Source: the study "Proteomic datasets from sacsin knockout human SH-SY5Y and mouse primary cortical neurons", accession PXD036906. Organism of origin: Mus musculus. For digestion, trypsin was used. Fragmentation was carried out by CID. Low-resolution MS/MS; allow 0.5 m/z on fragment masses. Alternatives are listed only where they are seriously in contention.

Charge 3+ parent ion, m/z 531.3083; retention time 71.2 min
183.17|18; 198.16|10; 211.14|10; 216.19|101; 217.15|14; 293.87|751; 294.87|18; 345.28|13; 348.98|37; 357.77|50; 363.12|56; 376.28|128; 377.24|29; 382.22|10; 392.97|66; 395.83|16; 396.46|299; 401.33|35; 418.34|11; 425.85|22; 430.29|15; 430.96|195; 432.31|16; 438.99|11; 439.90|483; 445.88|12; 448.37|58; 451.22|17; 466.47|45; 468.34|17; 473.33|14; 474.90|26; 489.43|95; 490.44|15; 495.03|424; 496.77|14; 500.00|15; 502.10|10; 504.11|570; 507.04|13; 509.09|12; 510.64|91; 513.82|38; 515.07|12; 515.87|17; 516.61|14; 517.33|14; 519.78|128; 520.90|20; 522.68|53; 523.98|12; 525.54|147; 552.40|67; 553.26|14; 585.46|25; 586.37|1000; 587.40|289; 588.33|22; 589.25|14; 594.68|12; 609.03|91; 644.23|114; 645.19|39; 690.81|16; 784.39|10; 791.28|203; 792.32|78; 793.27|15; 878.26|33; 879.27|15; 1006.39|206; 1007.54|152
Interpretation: [+229.1629]-TSPEFSQPLK[+229.1629] (confidence 99%)
Mass error: +0.5 ppm; Matched intensity: 82%; Protein match: Thioredoxin-related transmembrane protein 1 (Tmx1, Q8VBT0); Order not fixed by the main ion series: T1-E4
Labelled peaks: y1 +K[+229.1629] (376.28), y2 +L (489.43), y3 +P (586.37), y3^2 (293.87), y4^2 +Q (357.77), y5^2 +S (401.33), y6^2 +F (474.90), b4 (644.23), b5 +F (791.28), b5^2 (396.46), b6 +S (878.26), b6^2 (439.90), b7 +Q (1006.39), b7^2 (504.11), b8^2 +P (552.40), b9^2 +L (609.03), b6-H2O^2 (430.96), b7-H2O^2 (495.03), prec-H2O^3 (525.54), y1 13C (377.24), y2 13C (490.44), y3 13C (587.40), b4 13C (645.19), b5 13C (792.32), b6 13C (879.27), b7 13C (1007.54)